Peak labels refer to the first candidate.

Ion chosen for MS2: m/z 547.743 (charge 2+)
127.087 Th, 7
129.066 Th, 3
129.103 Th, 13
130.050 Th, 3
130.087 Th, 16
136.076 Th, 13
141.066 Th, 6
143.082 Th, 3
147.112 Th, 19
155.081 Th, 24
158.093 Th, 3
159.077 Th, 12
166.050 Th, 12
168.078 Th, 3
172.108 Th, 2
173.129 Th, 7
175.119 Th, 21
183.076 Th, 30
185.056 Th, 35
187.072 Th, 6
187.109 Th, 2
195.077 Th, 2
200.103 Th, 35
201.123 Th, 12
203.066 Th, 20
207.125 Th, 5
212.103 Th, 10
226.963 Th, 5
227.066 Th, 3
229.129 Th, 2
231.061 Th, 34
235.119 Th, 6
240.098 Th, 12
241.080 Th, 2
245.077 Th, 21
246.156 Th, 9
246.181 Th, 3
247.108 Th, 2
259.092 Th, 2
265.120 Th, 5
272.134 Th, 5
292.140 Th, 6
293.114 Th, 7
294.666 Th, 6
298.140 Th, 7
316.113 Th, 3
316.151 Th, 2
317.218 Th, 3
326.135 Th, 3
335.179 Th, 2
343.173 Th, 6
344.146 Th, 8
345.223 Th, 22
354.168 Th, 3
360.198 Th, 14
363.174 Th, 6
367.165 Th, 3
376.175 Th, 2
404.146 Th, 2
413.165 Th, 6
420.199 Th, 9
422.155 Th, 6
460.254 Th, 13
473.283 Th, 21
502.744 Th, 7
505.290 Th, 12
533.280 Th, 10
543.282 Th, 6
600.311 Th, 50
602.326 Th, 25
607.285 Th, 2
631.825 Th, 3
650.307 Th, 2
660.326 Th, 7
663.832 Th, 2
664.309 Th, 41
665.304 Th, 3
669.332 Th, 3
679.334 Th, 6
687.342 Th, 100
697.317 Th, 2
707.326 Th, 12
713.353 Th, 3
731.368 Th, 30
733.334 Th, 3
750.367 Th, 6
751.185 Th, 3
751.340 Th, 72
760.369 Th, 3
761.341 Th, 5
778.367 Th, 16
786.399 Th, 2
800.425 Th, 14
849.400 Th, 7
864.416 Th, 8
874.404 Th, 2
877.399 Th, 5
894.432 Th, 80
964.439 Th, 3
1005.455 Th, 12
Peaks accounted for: 175.119 y1; 246.156 y2; 345.223 y3; 460.254 y4; 607.285 y5; 664.309 y6; 751.340 y7; 376.175 y7^2+; 864.416 y8; 231.061 b2; 344.146 b3; 158.093 y1-NH3; 229.129 y2-NH3; 600.311 y6-CH4SO; 687.342 y7-CH4SO; 733.334 y7-H2O; 367.165 y7-H2O^2+; 800.425 y8-CH4SO; 326.135 b3-H2O; 413.165 b4-H2O; 203.066 a2; 316.151 a3
Assignment: DDLSGM(ox)DVAR (0.99)
Backbone bonds with an ion: 8 of 9
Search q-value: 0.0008
Organism: Escherichia coli
Neutral mass: 1093.471 Da
Residues whose order the peaks leave open: none

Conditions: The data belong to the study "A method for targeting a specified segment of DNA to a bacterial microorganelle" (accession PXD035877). Organism of origin: Escherichia coli. The protease here was trypsin. MS2 fragmentation method: HCD.